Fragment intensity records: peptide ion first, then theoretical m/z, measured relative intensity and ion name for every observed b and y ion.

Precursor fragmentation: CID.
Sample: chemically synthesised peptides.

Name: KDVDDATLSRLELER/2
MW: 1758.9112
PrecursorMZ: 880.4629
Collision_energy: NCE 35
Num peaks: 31
304.162 1 y2
417.246 7 y3
458.225 5 b4
473.230 1 b9^2+
546.288 2 y4
551.280 3 b10^2+
558.822 2 y9^2+
573.251 6 b5
594.341 49 y10^2+
644.289 2 b6
651.854 54 y11^2+
659.372 6 y5
672.344 1 b12^2+
709.368 3 y12^2+
728.886 3 b13^2+
745.336 2 b7
758.902 100 y13^2+
793.407 3 b14^2+
815.473 2 y6
816.415 37 y14^2+
858.420 25 b8
902.505 1 y7
1015.589 2 y8
1101.553 4 b10
1116.637 3 y9
1187.674 8 y10
1214.638 2 b11
1302.701 3 y11
1343.680 9 b12
1456.764 2 b13
1585.807 11 b14

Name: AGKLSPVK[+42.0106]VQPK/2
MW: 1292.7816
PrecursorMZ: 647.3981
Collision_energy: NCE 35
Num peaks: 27
244.166 10 y2
257.161 7 b3
327.203 1 b7^2+
370.245 37 b4
370.737 5 y6^2+
372.224 5 y3
412.255 3 b8^2+
419.263 1 y7^2+
457.277 33 b5
461.790 1 b9^2+
471.293 6 y4
519.321 1 y9^2+
525.819 5 b10^2+
554.330 2 b6
574.345 3 b11^2+
583.369 18 y10^2+
611.880 8 y11^2+
641.398 8 y5
740.466 3 y6
823.504 6 b8
837.519 96 y7
922.572 14 b9
924.551 100 y8
1037.635 37 y9
1050.631 25 b10
1147.683 5 b11
1165.730 6 y10

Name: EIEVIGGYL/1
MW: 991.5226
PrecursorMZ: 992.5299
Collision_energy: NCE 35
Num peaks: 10
372.177 2 b3
471.245 10 b4
522.292 10 y5
584.329 12 b5
621.361 4 y6
641.350 5 b6
698.372 13 b7
750.403 6 y7
861.435 100 b8
863.487 1 y8

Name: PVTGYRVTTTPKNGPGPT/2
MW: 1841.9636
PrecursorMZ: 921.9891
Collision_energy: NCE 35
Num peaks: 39
274.140 1 y3
298.176 1 b3
355.198 2 b4
371.193 18 y4
428.214 17 y5
434.730 6 y9^2+
518.261 2 b5
535.777 3 y11^2+
542.257 11 y6
585.312 2 y12^2+
651.364 4 b12^2+
663.362 2 y13^2+
670.352 7 y7
674.362 15 b6
708.386 3 b13^2+
736.896 6 b14^2+
744.894 2 y14^2+
767.405 100 y8
773.430 20 b7
785.423 14 b15^2+
813.934 9 b16^2+
823.928 22 y16^2+
862.460 16 b17^2+
868.452 22 y9
873.463 23 y17^2+
874.478 19 b8
969.500 9 y10
975.526 14 b9
1070.548 9 y11
1076.573 91 b10
1169.616 7 y12
1173.626 2 b11
1301.721 43 b12
1325.717 3 y13
1415.764 30 b13
1472.786 28 b14
1488.781 2 y14
1626.860 1 b16
1646.850 3 y16

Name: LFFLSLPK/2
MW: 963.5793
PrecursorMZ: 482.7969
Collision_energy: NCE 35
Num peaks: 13
244.166 6 y2
261.160 33 b2
352.721 2 y6^2+
357.250 4 y3
408.228 7 b3
426.255 2 y7^2+
444.282 10 y4
521.312 3 b4
557.366 12 y5
608.344 2 b5
704.434 100 y6
721.428 5 b6
851.503 4 y7

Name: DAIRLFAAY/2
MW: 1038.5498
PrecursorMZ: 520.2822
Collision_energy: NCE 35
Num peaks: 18
182.081 53 y1
187.071 2 b2
253.118 28 y2
300.155 4 b3
324.155 20 y3
394.227 10 b7^2+
427.250 3 y7^2+
429.745 44 b8^2+
456.257 6 b4
462.769 3 y8^2+
471.224 12 y4
569.341 11 b5
584.308 5 y5
716.409 42 b6
740.409 11 y6
787.446 57 b7
853.493 6 y7
858.483 100 b8